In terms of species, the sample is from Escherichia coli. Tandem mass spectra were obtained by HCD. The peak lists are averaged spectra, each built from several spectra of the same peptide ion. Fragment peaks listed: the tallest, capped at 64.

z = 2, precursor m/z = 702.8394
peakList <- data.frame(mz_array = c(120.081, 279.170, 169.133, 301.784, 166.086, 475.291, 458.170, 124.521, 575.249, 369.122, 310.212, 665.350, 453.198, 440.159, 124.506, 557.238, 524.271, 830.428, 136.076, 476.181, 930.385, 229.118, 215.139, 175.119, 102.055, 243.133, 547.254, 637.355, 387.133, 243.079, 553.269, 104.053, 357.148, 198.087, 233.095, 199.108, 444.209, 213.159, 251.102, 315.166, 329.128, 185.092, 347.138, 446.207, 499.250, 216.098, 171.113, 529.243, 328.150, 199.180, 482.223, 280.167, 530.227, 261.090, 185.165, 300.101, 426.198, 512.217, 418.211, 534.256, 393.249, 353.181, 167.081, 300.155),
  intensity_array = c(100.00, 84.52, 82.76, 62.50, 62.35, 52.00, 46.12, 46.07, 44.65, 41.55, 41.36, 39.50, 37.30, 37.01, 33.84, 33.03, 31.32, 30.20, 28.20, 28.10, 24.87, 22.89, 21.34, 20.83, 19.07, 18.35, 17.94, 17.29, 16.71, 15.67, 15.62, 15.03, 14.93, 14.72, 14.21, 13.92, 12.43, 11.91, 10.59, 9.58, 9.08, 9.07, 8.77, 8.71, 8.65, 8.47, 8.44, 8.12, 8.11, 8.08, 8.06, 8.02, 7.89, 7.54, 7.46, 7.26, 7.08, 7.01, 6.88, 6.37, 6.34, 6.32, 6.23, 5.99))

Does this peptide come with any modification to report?
The answer is no.

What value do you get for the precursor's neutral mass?
1403.664 Da, where the mass equals 2 times (m/z − 1.00728).

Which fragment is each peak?
120.081 is immonium F, 279.170 is y2, 166.086 is y1, 475.291 is y4, 458.170 is b5-H2O, 575.249 is b6, 310.212 is internal PVL, 665.350 is internal PEEPVL, 453.198 is internal PEEP, 557.238 is b6-H2O, 830.428 is y7, 476.181 is b5, 930.385 is b9, 102.055 is a1, 547.254 is a6, 387.133 is b4-H2O, 243.079 is b2-H2O, 104.053 is immonium M, 198.087 is internal GSA-H2O, 233.095 is a2, 213.159 is internal VL, 315.166 is internal GSAV, 347.138 is internal MGSA, 216.098 is internal GSA, 171.113 is internal AV, 261.090 is b2, 185.165 is internal VL-CO, 300.101 is b3-H2O

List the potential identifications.
EMGSAVPEEPVLF, 0.99

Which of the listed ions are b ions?
b2, b5, b6 and b9.

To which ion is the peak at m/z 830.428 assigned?
What appears at m/z 830.428 is y7, namely the last 7 residues (PEEPVLF), charge 1+.